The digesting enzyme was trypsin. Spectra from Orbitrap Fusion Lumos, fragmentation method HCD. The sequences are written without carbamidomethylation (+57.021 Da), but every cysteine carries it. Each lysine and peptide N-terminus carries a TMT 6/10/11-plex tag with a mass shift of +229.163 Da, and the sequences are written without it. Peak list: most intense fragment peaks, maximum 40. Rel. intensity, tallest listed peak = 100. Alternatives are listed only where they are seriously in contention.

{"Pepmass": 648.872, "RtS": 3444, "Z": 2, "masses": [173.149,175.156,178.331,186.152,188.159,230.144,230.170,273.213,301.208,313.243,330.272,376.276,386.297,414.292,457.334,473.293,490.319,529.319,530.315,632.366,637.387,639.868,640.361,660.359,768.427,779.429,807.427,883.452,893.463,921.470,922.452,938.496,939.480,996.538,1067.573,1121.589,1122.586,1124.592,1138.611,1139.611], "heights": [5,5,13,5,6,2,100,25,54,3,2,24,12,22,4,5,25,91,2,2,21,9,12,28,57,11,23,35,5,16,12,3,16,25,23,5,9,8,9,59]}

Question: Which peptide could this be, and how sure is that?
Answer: AIDMFNK [high, 99%]

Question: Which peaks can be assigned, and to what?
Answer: y1 at 376.276 | y2 at 490.319 | y3 at 637.387 | y4 at 768.427 | y5 at 883.452 | y6 at 996.538 | b1 at 301.208 | b2 at 414.292 | b3 at 529.319 | b4 at 660.359 | b5 at 807.427 | b6 at 921.470 | y2-NH3 at 473.293 | a1 at 273.213 | a2 at 386.297 | a4 at 632.366 | a5 at 779.429 | p-H2O 2+ at 639.868 | p-NH3 2+ at 640.361 | whole tag at 230.170

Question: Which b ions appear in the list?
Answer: b1, b2, b3, b4, b5 and b6.